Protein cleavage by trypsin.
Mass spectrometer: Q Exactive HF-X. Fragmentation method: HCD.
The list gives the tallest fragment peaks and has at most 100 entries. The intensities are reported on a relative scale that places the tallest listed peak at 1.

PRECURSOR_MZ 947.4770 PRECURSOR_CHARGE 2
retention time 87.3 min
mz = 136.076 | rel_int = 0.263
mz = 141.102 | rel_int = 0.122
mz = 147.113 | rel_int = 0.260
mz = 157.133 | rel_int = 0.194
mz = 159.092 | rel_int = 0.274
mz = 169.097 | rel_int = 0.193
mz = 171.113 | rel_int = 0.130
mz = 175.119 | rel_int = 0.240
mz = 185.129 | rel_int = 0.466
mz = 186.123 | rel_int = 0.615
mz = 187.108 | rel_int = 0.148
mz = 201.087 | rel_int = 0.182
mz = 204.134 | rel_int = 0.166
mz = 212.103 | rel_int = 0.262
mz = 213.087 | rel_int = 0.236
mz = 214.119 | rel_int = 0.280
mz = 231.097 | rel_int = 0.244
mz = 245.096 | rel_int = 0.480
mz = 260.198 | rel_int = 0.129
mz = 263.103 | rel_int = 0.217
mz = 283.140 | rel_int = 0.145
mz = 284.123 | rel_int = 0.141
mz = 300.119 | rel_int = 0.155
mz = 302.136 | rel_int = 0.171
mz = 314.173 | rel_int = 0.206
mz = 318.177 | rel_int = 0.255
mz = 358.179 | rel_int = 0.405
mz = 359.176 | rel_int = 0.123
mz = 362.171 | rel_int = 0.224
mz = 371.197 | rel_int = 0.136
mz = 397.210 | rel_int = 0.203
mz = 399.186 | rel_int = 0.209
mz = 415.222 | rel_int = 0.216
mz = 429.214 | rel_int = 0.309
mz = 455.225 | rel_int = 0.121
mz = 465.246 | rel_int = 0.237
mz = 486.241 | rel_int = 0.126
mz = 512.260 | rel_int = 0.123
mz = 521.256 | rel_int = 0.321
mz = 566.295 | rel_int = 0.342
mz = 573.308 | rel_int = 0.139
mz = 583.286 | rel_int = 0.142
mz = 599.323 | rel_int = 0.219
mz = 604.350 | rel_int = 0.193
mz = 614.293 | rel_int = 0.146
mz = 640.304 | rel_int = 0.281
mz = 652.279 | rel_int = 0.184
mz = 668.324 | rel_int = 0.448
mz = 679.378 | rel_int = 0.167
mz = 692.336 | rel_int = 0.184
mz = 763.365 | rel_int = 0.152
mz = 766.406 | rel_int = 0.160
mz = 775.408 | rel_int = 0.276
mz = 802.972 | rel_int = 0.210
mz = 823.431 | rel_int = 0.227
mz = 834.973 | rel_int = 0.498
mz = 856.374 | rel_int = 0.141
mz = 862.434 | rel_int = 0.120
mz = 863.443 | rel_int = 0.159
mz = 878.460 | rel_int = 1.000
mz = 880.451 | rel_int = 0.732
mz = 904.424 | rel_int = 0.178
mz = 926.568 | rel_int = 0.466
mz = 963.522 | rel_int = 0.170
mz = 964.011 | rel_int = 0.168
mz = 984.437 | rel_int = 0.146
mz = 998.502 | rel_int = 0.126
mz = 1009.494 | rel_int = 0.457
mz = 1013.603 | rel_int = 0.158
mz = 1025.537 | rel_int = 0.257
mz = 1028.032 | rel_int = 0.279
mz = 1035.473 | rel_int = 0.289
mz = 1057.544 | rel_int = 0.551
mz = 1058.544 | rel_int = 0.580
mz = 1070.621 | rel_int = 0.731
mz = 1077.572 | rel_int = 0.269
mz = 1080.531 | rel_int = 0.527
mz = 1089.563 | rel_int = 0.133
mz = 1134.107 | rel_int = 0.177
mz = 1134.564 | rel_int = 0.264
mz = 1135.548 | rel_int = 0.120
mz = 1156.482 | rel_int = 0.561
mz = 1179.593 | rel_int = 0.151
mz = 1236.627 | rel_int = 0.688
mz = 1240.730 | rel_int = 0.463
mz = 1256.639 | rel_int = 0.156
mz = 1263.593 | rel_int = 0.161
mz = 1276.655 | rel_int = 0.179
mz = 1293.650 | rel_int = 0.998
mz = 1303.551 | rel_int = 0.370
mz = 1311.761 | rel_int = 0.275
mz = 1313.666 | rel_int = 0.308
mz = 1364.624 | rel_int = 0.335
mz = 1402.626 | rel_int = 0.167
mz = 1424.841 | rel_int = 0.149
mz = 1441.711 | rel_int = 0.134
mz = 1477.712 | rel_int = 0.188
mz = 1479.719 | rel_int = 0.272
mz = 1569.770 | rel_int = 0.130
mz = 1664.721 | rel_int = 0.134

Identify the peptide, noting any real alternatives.
LAETWGPNFPIFGDTTK, confident, 99%

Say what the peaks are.
- 147.113: y1
- 157.133: a2
- 159.092: Imm-W
- 185.129: b2
- 284.123: internal AET-H2O
- 302.136: internal AET
- 314.173: b3
- 397.210: b4-H2O
- 415.222: b4
- 521.256: y5
- 583.286: b5-H2O
- 640.304: b6-H2O
- 668.324: y6
- 878.460: y8
- 1025.537: y9
- 1236.627: y11
- 1293.650: y12
- 1479.719: y13
Looks chimeric with: VGPNSGQSEGAGDFVFDVAEGGSLTFNGK [z=3] - y2 204.134, y3 318.177, b5 455.225, y4 465.246, y5 566.295, y6 679.378, y7 766.406, y8 823.431, y9 880.451, b11 984.437, y10 1009.494, y11 1080.531, b13 1156.482, y12 1179.593, b14 1303.551, b15 1402.626, b17 1664.721